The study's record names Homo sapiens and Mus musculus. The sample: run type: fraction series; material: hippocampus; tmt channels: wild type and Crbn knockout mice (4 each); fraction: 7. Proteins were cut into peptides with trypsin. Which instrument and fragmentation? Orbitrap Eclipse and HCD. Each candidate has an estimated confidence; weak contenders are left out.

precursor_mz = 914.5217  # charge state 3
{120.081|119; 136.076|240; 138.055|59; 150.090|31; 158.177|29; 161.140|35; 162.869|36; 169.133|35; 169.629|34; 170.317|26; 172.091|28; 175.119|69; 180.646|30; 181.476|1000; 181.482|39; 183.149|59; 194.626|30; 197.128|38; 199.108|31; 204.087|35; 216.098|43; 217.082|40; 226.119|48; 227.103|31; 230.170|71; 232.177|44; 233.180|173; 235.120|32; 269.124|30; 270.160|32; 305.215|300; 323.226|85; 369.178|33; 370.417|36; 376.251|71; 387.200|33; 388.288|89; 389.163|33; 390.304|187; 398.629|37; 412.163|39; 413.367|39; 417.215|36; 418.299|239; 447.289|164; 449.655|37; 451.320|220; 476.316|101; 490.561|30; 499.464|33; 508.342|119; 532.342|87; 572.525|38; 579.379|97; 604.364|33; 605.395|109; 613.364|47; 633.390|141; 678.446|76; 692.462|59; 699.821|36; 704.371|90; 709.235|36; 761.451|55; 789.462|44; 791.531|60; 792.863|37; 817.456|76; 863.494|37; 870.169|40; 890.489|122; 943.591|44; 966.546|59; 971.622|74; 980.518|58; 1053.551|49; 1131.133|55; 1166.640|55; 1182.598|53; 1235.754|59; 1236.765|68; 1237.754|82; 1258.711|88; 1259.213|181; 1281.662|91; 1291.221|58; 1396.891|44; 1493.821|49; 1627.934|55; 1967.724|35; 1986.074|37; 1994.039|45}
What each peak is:
305.215 tag ion
136.076 imm. Y
418.299 b1
451.320 y1
390.304 a1
633.390 b3
890.489 b5
508.342 y2
605.395 a3
579.379 y3
1281.662 b8
532.342 b2
971.622 y7-CH4SO
791.531 y5
692.462 y4
761.451 b4
1166.640 b7
1053.551 b6
1493.821 b10
1396.891 y11-CH4SO
Leading candidate: [TMTpro]-INTQEYLDVLGRPM[Oxidation]VLAGK[TMTpro]
Reliability: 0.99
Formula: C110[13C]14H207N27[15N]4O35S
Calculated monoisotopic mass: 2740.5443 Da
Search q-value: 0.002
Neutral mass: 2740.543 Da
Order not fixed by the main ion series: V9-L10, G11-M14